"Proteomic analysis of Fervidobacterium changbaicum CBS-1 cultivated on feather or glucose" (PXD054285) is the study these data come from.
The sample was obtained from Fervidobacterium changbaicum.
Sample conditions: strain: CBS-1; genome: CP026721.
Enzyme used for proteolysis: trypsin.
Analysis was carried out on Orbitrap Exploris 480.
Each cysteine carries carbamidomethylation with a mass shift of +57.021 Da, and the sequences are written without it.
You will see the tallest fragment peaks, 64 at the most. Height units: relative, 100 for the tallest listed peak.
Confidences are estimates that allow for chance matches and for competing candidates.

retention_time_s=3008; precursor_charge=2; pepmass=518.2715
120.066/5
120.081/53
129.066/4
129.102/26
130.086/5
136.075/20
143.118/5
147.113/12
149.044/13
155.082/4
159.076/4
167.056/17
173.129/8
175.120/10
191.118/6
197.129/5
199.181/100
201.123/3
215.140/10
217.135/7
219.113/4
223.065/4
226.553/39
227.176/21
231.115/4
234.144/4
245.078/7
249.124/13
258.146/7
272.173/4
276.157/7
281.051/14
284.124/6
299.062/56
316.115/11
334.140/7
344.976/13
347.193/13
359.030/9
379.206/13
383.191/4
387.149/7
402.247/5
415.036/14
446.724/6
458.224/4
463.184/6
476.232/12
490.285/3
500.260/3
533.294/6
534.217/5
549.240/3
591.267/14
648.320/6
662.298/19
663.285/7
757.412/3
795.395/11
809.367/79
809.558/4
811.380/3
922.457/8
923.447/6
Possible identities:
1. LIFADEAEK [99%]
Modifications: none
Precursor mass error: +0.0 ppm
Explained intensity: 53%
Backbone bonds with an ion: 8 of 8
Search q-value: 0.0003
Protein: Rubrerythrin (CBS1_00155, A0ABX5QPG5)
Residues: 24-32
Measured neutral mass: 1034.528 Da
Assignments: 147.113 = y1; 276.157 = y2; 347.193 = y3; 476.232 = y4; 591.267 = y5; 662.298 = y6; 809.367 = y7; 922.457 = y8; 227.176 = b2; 129.102 = y1-H2O; 130.086 = y1-NH3; 258.146 = y2-H2O; 458.224 = y4-H2O; 199.181 = a2; 191.118 = int FA-CO; 219.113 = int FA; 245.078 = int DE; 316.115 = int ADE; 334.140 = int FAD; 387.149 = int ADEA; 463.184 = int FADE; 120.081 = imm. F